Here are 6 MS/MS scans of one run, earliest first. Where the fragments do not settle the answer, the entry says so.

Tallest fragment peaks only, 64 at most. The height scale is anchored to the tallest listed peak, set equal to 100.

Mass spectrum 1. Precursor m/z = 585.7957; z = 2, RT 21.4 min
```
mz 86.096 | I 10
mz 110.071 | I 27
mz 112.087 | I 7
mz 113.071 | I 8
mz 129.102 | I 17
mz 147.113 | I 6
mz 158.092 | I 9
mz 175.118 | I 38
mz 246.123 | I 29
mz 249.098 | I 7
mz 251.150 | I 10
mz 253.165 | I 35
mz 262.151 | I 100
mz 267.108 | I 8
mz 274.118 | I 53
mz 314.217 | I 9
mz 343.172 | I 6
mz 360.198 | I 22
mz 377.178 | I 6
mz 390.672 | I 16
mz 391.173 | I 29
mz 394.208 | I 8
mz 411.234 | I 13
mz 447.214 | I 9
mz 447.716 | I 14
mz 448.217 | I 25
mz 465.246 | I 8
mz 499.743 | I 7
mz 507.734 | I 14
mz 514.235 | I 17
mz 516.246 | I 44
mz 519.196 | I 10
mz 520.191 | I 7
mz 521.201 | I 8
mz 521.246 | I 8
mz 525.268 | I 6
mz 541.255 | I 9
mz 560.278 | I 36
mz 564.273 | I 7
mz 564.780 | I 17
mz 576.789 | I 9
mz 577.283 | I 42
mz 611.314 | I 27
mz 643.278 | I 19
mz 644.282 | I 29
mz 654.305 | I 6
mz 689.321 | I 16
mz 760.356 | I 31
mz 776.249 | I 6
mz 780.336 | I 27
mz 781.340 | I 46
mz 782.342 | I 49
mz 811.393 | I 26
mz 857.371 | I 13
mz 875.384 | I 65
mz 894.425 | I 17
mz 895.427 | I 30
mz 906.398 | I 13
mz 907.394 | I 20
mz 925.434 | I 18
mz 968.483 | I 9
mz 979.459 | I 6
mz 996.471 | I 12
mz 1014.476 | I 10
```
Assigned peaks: none
Interpretation: unidentified

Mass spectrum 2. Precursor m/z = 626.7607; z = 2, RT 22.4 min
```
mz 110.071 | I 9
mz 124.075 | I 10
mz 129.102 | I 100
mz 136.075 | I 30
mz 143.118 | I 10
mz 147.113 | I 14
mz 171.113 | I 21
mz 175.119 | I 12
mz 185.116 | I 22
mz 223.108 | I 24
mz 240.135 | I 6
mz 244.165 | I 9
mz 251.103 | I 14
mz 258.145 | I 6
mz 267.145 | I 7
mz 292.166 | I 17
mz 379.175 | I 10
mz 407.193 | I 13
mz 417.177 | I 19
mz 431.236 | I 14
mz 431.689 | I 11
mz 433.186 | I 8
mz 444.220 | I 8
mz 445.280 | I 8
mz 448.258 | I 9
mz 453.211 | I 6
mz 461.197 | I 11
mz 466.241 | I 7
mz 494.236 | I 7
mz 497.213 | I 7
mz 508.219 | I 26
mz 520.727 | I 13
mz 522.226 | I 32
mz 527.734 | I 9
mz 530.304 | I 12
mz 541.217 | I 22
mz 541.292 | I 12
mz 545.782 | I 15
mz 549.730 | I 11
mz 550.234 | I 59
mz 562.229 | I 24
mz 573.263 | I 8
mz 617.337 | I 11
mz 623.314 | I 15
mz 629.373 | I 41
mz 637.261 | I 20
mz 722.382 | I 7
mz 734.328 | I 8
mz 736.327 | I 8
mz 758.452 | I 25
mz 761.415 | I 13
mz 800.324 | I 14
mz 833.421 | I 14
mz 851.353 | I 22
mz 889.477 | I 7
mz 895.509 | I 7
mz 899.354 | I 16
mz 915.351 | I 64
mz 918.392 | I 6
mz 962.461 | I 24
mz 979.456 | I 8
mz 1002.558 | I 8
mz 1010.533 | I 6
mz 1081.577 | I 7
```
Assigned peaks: none
Interpretation: unassigned

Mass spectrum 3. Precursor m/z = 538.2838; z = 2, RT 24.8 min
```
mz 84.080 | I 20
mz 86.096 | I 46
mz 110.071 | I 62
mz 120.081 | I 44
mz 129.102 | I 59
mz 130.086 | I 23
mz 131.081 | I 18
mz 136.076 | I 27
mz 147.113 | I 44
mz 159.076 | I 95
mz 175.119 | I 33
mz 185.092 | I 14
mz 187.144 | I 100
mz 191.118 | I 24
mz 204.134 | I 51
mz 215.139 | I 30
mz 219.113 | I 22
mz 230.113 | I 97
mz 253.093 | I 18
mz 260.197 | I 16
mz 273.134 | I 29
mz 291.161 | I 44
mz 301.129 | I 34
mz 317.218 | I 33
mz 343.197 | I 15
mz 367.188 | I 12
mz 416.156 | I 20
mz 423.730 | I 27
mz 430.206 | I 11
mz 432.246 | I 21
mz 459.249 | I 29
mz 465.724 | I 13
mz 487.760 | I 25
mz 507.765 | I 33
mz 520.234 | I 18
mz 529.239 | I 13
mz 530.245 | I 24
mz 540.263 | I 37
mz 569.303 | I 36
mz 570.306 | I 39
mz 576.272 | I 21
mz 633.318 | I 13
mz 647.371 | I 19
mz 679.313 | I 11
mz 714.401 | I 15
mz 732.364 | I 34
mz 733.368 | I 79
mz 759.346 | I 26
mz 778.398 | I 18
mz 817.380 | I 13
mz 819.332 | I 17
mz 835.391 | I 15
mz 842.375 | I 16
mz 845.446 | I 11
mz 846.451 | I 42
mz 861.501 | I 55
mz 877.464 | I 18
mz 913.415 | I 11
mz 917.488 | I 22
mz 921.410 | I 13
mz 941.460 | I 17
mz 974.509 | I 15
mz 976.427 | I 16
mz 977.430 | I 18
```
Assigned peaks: 84.08 (immonium K-NH3), 86.10 (immonium L/I), 110.07 (immonium H), 129.10 (y1-H2O), 130.09 (y1-NH3), 131.08 (a2), 136.08 (immonium Y), 147.11 (y1), 159.08 (b2), 204.13 (y2), 230.11 (b3), 317.22 (y3), 343.20 (b4), 416.16 (internal-YHD), 432.25 (y4), 529.24 (internal-LYHD), 530.25 (internal-LYHD 13C), 569.30 (y5), 570.31 (y5 13C), 732.36 (y6), 733.37 (y6 13C), 845.45 (y7), 846.45 (y7 13C)
Interpretation: TGALYHDIGK selected as M+1 (good)
Modified residues: none

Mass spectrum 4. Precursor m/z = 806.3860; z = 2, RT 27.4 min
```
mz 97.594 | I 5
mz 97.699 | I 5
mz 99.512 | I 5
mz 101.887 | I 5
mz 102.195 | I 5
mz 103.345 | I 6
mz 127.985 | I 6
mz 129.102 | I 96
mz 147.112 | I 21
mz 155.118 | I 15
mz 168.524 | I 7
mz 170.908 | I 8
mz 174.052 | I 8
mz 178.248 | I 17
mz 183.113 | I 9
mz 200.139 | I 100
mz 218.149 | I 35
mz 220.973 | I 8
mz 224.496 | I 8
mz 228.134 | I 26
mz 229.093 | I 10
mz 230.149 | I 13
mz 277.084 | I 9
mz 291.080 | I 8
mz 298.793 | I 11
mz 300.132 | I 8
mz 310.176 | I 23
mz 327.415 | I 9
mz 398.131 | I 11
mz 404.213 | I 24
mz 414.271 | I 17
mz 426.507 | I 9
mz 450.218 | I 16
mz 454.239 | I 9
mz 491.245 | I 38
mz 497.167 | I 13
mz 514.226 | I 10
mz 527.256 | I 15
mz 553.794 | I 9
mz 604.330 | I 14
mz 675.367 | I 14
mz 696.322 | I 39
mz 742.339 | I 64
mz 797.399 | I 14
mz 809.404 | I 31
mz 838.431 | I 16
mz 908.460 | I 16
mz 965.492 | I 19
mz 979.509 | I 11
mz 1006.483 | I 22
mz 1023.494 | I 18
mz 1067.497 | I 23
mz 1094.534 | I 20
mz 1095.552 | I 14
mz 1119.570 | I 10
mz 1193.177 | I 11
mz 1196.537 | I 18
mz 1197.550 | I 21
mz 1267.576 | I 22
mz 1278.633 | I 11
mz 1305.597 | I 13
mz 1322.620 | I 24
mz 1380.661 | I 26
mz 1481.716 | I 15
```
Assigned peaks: none
Interpretation: unknown
A peptide near this m/z would explain some peaks: KTLAENDYALSADAK [z=2] - 147.11 (y1), 218.15 (y2), 230.15 (b2), 404.21 (y4), 414.27 (b4), 491.25 (y5), 604.33 (y6), 675.37 (y7), 838.43 (y8), 1006.48 (b9), 1067.50 (y10), 1119.57 (b10), 1196.54 (y11), 1267.58 (y12), 1380.66 (y13), 1481.72 (y14)

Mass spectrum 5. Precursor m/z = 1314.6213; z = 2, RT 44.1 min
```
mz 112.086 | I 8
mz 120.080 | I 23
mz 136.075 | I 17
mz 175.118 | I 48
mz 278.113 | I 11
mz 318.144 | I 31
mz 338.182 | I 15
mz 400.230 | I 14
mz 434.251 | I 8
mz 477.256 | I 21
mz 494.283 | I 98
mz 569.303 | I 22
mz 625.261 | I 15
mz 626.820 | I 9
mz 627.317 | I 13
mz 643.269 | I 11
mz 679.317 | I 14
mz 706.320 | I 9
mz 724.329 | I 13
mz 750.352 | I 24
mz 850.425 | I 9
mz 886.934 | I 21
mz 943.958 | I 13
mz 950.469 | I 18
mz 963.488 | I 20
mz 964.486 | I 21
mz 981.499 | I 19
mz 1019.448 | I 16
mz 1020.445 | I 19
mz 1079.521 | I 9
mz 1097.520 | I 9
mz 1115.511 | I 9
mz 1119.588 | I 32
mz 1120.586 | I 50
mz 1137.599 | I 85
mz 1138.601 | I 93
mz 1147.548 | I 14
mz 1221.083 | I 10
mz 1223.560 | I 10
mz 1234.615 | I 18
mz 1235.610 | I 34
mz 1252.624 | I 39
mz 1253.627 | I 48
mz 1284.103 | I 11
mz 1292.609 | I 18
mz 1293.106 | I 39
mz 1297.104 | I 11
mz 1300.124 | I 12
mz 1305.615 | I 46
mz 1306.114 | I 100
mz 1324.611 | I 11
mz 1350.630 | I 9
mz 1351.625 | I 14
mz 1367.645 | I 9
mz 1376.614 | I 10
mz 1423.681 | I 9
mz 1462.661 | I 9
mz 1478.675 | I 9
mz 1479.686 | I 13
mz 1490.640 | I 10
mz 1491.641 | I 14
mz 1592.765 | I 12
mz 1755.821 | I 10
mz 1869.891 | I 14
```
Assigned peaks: none
Interpretation: no confident match
A peptide near this m/z would explain some peaks: STFYGSVNYLQDDGITVASDYRR [z=2] - 175.12 (y1), 494.28 (y3), 643.27 (b6), 1019.45 (b9), 1137.60 (y10), 1252.62 (y11), 1490.64 (b13)

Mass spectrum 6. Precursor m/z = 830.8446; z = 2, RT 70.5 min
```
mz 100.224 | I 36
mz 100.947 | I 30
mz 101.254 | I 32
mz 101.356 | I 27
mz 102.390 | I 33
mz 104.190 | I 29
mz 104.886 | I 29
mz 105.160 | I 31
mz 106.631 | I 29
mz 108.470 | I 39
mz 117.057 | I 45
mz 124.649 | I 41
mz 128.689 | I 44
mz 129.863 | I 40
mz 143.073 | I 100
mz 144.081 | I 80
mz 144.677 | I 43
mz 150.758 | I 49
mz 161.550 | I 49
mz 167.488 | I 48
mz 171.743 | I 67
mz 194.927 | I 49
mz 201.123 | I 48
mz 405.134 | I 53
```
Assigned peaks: none
Interpretation: unknown

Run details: The sample was taken from Prevotella intermedia ATCC 25611 = DSM 20706. Conditions of this sample: strain: ATCC 25611. Digested with trypsin. Spectra from Orbitrap Fusion Lumos.